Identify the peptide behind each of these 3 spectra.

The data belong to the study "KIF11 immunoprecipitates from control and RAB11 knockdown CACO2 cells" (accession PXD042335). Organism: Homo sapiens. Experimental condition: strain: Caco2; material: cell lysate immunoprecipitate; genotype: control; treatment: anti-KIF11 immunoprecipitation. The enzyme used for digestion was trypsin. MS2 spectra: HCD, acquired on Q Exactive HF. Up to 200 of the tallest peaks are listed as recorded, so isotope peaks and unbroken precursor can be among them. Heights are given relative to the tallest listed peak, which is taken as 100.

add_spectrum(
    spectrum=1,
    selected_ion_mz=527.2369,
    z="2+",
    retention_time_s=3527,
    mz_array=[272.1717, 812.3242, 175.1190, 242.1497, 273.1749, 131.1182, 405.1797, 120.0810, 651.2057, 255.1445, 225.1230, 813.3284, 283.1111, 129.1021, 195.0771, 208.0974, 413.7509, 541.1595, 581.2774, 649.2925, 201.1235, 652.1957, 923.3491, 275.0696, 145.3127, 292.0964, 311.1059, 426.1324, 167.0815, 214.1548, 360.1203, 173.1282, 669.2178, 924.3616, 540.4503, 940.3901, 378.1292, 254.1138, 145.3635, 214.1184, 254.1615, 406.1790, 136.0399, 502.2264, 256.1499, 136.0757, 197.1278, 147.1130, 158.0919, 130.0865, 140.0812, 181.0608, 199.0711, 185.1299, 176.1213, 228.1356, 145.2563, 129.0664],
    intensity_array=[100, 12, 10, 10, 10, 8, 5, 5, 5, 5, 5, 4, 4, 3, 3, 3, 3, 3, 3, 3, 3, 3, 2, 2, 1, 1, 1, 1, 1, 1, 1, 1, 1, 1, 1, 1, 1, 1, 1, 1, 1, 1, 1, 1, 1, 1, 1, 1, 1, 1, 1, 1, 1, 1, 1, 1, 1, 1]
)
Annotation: immonium F (120.0810), y1-17 (158.0919), y1 (175.1190), y1 isotope (176.1213), a2 (214.1548), b2-17 (225.1230), b2 (242.1497), y2-18 (254.1615), y2-17 (255.1445), y2-17 isotope (256.1499), y2 (272.1717), y2 isotope (273.1749), internal M[Dioxidation]F-28 (283.1111), internal QM[Dioxidation] (292.0964), internal M[Dioxidation]F (311.1059), internal FDD (378.1292), b3 (405.1797), b3 isotope (406.1790), internal M[Dioxidation]FD (426.1324), y4 (502.2264), internal M[Dioxidation]FDD (541.1595), y5 (649.2925), y6 (812.3242), y6 isotope (813.3284), y7-17 (923.3491), y7 (940.3901)
Possible identities:
- LQM[Dioxidation]FDDPR - 90%
Mods: dioxidation on M3
Error: -0.4 ppm
Measured neutral mass: 1052.459 Da

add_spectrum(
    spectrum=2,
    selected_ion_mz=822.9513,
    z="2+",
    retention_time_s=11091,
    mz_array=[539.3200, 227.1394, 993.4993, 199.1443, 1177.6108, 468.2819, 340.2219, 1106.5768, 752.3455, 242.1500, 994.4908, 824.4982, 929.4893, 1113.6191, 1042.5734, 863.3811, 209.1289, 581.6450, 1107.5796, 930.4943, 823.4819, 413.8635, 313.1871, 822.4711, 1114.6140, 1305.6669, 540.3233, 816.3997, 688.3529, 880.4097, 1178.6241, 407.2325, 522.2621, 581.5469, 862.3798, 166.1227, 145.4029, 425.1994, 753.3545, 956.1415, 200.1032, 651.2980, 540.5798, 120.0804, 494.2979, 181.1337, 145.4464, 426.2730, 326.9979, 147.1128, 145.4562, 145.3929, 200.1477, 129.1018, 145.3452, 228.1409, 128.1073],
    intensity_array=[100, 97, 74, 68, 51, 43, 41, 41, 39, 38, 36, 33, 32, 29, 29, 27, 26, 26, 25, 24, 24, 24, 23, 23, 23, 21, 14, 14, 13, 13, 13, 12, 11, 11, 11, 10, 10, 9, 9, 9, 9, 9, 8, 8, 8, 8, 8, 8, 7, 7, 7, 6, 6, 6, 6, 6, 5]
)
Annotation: y1-18 (129.1018), y1 (147.1128), a2 (199.1443), internal QA (200.1032), a2 isotope (200.1477), b2-18 (209.1289), b2 (227.1394), b2 isotope (228.1409), internal LQ (242.1500), internal LQA (313.1871), b3 (340.2219), y3 (407.2325), internal LLQA (426.2730), b4 (468.2819), y4 (522.2621), b5 (539.3200), b5 isotope (540.3233), y5 (651.2980), y6-64 (688.3529), y6 (752.3455), y6 isotope (753.3545), y7-17 (863.3811), y7 (880.4097), y8-64 (929.4893), y8-64 isotope (930.4943), y8 (993.4993), y9-64 (1042.5734), y9 (1106.5768), y9 isotope (1107.5796), y10-64 (1113.6191), y10-64 isotope (1114.6140), y10 (1177.6108), y10 isotope (1178.6241), y11 (1305.6669)
Possible identities:
- [Acetyl]-ALLQAILQTEDM[Oxidation]LK - 90%
Mods: acetylation on the N-terminus and oxidation on M12
Error: +4.6 ppm
Measured neutral mass: 1643.888 Da

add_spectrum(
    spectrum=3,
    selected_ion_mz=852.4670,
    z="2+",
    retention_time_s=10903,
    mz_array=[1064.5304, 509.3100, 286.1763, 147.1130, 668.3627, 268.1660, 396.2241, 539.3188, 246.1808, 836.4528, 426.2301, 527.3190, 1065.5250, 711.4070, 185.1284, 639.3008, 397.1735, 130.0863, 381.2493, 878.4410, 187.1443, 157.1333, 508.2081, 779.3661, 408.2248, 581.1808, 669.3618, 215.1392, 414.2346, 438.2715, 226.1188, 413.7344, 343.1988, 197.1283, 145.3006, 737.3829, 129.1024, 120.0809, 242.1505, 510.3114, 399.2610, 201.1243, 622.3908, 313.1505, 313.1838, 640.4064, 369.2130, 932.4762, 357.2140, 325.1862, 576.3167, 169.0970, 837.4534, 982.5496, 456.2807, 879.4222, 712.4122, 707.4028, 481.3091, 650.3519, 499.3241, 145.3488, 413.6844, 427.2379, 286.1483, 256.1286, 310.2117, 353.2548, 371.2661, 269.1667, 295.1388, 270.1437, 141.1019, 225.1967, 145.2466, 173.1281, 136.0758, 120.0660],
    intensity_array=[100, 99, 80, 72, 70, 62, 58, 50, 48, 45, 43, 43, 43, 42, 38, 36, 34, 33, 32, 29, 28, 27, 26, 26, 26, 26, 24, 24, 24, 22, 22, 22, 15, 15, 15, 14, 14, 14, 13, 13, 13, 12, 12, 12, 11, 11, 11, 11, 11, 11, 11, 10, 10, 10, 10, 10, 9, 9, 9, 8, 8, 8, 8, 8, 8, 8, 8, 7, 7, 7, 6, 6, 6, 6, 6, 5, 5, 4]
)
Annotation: y1-18 (129.1024), y1-17 (130.0863), y1 (147.1130), a2 (157.1333), internal SI-28 (173.1281), b2 (185.1284), internal IT-28 (187.1443), internal IT-18 (197.1283), internal SI (201.1243), internal IT (215.1392), internal PQ (226.1188), internal IAG (242.1505), y2 (246.1808), b3-18 (268.1660), b3-18 isotope (269.1667), b3 (286.1763), internal PQS-18 (295.1388), internal PQS (313.1505), internal TIAG (343.1988), a4 (371.2661), b4-18 (381.2493), internal GIPQ (396.2241), y3 (397.1735), b4 (399.2610), a6 (499.3241), y4-18 (508.2081), b6-18 (509.3100), b6-18 isotope (510.3114), b6 (527.3190), internal PQSII (539.3188), b7-18 (622.3908), y5 (639.3008), b7 (640.4064), internal PQSIIE (668.3627), internal PQSIIE isotope (669.3618), y9 (1064.5304), y9 isotope (1065.5250)
Possible identities:
- AITIAGIPQSIIEC[Trioxidation]VK - 90%
Mods: trioxidation on C14
Error: +1.1 ppm
Measured neutral mass: 1702.919 Da